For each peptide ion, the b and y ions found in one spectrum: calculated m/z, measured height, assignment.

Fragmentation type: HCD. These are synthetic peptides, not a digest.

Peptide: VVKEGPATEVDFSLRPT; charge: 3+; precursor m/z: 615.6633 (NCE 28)
120.066:5 = y1
199.144:26 = b2
217.118:39 = y2
287.171:1 = y5(2+)
327.239:3 = b3
341.200:2 = b7(2+)
360.706:8 = y6(2+)
373.219:17 = y3
391.724:4 = b8(2+)
456.245:21 = b9(2+)
467.753:3 = y8(2+)
486.303:29 = y4
505.779:5 = b10(2+)
513.303:5 = b5
563.293:13 = b11(2+)
573.336:67 = y5
666.843:2 = y12(2+)
681.393:9 = b7
720.404:62 = y6
782.441:9 = b8
814.936:29 = b15(2+)
823.923:24 = y15(2+)
835.431:100 = y7
863.462:1 = b16(2+)
873.457:5 = y16(2+)
911.483:35 = b9
934.499:27 = y8
1010.552:4 = b10
1063.542:7 = y9
1125.579:9 = b11
1164.589:2 = y10

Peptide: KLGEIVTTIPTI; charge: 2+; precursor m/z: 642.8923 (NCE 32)
132.102:5 = y1
233.150:22 = y2
242.186:1 = b2
330.202:100 = y3
428.250:3 = b4
443.286:2 = y4
541.334:8 = b5
640.403:11 = b6
741.451:5 = b7
842.498:18 = b8
955.582:41 = b9

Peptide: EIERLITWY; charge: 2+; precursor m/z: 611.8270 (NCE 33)
182.081:81 = y1
243.134:4 = b2
368.160:26 = y2
469.208:5 = y3
528.278:17 = b4
641.362:22 = b5
754.446:50 = b6
851.477:5 = y6
855.493:100 = b7
980.520:33 = y7
1041.573:42 = b8

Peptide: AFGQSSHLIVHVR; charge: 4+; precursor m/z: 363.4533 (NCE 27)
175.119:29 = y1
206.127:16 = y3(2+)
219.113:15 = b2
255.661:12 = y4(2+)
274.187:26 = y2
291.852:5 = y7(3+)
312.203:4 = y5(2+)
320.863:2 = y8(3+)
349.873:8 = y9(3+)
368.745:9 = y6(2+)
392.560:2 = y10(3+)
411.246:67 = y3
411.567:12 = y11(3+)
437.275:55 = y7(2+)
460.590:2 = y12(3+)
471.246:7 = b9(2+)
480.791:27 = y8(2+)
510.315:88 = y4
524.307:100 = y9(2+)
588.336:9 = y10(2+)
616.847:68 = y11(2+)
623.399:90 = y5
736.483:68 = y6
873.542:9 = y7
1047.606:4 = y9

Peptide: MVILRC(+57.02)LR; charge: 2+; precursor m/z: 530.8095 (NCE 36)
175.119:100 = y1
231.116:100 = b2
288.203:10 = y2
302.671:2 = y4(2+)
344.200:24 = b3
359.213:14 = y5(2+)
415.755:20 = y6(2+)
448.234:30 = y3
457.284:4 = b4
465.289:16 = y7(2+)
604.335:2 = y4
613.385:16 = b5
717.419:8 = y5
773.416:14 = b6
830.503:10 = y6
886.500:14 = b7

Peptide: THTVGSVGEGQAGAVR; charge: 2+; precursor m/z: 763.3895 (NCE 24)
175.119:5 = y1
239.114:100 = b2
274.187:5 = y2
340.162:45 = b3
402.246:4 = y4
439.230:34 = b4
473.283:5 = y5
496.251:14 = b5
583.283:5 = b6
644.336:4 = y14(2+)
658.363:21 = y7
682.352:19 = b7
712.866:17 = y15(2+)
739.373:5 = b8
787.406:12 = y8
844.427:67 = y9
868.416:12 = b9
943.496:20 = y10
1030.528:20 = y11
1053.496:4 = b11
1087.549:84 = y12
1186.617:37 = y13
1287.665:77 = y14
1351.660:5 = b15

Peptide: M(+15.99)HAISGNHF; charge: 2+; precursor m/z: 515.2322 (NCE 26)
166.086:2 = y1
285.102:79 = b2
303.145:19 = y2
356.139:50 = b3
432.693:82 = b8(2+)
469.223:41 = b4
474.210:11 = y4
556.255:7 = b5
561.242:46 = y5
674.326:58 = y6
727.319:43 = b7
745.363:100 = y7
864.378:4 = b8
882.422:10 = y8

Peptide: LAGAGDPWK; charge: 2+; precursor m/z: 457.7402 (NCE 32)
147.113:13 = y1
185.128:38 = b2
242.150:12 = b3
313.187:3 = b4
333.192:12 = y2
430.245:100 = y3
545.272:4 = y4
602.293:14 = y5
730.352:79 = y7
801.389:42 = y8